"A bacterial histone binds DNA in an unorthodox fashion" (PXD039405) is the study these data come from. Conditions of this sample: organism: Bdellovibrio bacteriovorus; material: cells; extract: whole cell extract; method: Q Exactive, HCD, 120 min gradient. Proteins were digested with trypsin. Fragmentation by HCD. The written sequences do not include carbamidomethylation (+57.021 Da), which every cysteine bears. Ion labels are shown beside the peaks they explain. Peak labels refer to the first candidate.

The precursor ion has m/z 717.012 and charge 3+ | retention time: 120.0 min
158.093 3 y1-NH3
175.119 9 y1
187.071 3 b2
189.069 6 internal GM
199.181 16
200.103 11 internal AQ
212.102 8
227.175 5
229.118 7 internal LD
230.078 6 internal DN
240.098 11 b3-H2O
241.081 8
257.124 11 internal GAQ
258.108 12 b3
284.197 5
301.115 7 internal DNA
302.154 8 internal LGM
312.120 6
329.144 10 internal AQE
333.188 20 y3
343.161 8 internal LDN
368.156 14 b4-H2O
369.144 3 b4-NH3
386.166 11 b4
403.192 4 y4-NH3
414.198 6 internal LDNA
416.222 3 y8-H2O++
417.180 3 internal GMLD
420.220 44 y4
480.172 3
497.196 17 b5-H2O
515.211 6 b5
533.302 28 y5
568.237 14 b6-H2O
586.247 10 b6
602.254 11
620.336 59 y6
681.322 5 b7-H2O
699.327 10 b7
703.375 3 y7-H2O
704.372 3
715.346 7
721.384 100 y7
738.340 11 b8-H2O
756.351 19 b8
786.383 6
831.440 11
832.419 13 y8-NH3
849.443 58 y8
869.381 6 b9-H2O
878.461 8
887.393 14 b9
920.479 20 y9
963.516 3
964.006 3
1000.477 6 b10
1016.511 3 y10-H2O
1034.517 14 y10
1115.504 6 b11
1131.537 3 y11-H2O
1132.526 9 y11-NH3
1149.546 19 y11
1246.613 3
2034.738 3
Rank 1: EGAQEALGMLDNAQTSISGTR
ID confidence: high
Intensity explained: 86% | Bond coverage: 18 of 20 | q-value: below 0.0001 | Protein match: Flagellin (fliC5, Q6H8R3) | Protein positions: 185-205 | Observed mass: 2148.014 Da